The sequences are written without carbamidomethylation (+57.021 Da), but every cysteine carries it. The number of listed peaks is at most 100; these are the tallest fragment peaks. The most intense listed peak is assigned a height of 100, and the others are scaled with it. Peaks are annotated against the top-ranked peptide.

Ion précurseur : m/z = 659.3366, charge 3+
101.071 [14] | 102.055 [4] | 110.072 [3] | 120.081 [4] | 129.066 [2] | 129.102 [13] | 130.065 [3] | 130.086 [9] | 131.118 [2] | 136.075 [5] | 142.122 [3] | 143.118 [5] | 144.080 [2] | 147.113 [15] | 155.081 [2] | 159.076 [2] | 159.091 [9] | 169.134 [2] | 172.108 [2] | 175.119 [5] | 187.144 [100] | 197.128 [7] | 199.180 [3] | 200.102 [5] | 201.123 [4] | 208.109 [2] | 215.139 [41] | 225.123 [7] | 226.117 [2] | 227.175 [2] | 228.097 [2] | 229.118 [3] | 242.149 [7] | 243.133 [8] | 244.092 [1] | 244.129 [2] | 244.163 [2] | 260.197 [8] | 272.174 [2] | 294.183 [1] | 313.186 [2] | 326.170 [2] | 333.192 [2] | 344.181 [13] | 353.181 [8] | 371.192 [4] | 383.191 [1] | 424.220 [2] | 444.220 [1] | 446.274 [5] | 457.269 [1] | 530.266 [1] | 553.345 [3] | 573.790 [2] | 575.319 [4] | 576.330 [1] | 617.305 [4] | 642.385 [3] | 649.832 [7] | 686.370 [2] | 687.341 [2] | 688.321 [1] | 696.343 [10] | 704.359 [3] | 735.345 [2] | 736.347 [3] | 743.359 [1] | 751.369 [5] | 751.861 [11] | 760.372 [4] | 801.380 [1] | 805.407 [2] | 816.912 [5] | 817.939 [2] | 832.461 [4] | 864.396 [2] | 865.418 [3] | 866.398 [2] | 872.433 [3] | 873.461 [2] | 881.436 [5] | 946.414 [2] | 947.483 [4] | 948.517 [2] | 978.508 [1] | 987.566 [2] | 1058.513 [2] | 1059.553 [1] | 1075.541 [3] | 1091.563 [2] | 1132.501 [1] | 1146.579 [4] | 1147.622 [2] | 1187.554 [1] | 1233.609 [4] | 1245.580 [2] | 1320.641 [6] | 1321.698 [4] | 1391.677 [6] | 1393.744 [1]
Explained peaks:
ion	m/z
y(1)	147.11
y(2)	260.20
y(3)	446.27
y(4)	575.32
y(5)	704.36
y(6)	832.46
y(7)	947.48
y(8)	1075.54
y(9)	1146.58
y(9)++	573.79
y(10)	1233.61
y(10)++	617.31
y(11)	1320.64
y(12)	1391.68
y(12)++	696.34
y(13)++	760.37
y(14)++	816.91
y(15)++	881.44
b(2)	215.14
b(3)	344.18
b(4)	457.27
y(1)-H2O	129.10
y(1)-NH3	130.09
y(5)-NH3	687.34
y(8)-NH3	1058.51
y(13)-H2O++	751.37
y(13)-NH3++	751.86
y(15)-H2O++	872.43
b(2)-H2O	197.13
b(3)-H2O	326.17
a(2)	187.14
int AS	159.08
int QA-CO	172.11
int QA	200.10
int LE-H2O	225.12
int LQ	242.15
int LE	243.13
int QD	244.09
int DK	244.13
int LQA	313.19
int ELQ-H2O	353.18
int ELQ	371.19
Imm-Q	101.07
Imm-E	102.06
Imm-W	159.09
ID: TLELQASSAQDKEEWIK
Reliability: 99%
PTMs: none | Chemical formula: C86H138N22O31 | Cleavages seen: 15 of 16 | Protein's organism: Homo sapiens | Order not fixed by the main ion series: T1-L2

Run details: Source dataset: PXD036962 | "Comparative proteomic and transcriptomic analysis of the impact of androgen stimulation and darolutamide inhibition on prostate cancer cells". Derived from Homo sapiens. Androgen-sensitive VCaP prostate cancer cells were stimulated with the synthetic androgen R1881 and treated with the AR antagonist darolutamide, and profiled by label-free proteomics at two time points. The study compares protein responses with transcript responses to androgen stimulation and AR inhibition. Experimental condition: strain: VCaP; material: prostate cancer cell line. Protease used: trypsin. Fragmentation: HCD; instrument: Q Exactive Plus.